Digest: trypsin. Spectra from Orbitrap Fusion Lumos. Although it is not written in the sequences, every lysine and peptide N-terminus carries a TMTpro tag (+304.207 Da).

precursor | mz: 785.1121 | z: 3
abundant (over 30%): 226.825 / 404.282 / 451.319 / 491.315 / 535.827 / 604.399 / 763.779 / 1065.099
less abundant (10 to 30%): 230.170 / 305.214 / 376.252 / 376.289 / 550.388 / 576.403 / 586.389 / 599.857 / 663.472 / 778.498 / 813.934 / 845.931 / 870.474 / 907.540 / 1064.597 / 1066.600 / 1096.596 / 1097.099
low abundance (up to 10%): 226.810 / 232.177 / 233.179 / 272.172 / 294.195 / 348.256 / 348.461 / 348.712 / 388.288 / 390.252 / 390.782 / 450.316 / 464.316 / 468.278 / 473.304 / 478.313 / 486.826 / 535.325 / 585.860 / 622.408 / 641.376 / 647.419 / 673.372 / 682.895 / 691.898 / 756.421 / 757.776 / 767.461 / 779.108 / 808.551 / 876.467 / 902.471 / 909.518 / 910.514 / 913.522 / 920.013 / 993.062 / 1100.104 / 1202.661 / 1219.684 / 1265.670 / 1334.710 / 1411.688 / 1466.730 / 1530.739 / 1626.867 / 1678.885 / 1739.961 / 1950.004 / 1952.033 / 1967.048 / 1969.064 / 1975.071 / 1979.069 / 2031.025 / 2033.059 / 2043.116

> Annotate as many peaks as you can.
y(1) +K = 451.32; y(2) +V = 550.39; y(3) +L = 663.47; y(4) +D = 778.50; y(5) +E = 907.54; b(1) +A = 376.25; b(2) +K = 808.55; b(3)^2+ +F = 478.31; b(4)^2+ +D = 535.83; b(5)^2+ +Q = 599.86; b(6)^2+ +M[+15.9949] = 673.37; b(9)^2+ +TED = 845.93; b(10)^2+ +L = 902.47; y(8)-CH4SO = 1219.68; y(8)-H2O = 1265.67; y(9)-CH4SO = 1334.71; b(9)-CH4SO = 1626.87; a(1) = 348.26; precursor-CH4SO^3+ = 763.78; precursor-H2O^3+ = 779.11; intact tag = 305.21

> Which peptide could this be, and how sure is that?
AKFDQM[+15.9949]TEDLVK
ID confidence: very high, 99%

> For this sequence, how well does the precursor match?
With a calculated m/z of 785.1133, the error comes to -1.5 ppm.

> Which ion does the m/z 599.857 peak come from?
The peak at m/z 599.857 is b(5)^2+: the first 5 residues (AKFDQ), charge 2+.

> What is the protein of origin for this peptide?
Chaperone protein DnaK (dnaK, Q6MNF8), residues 295 to 306.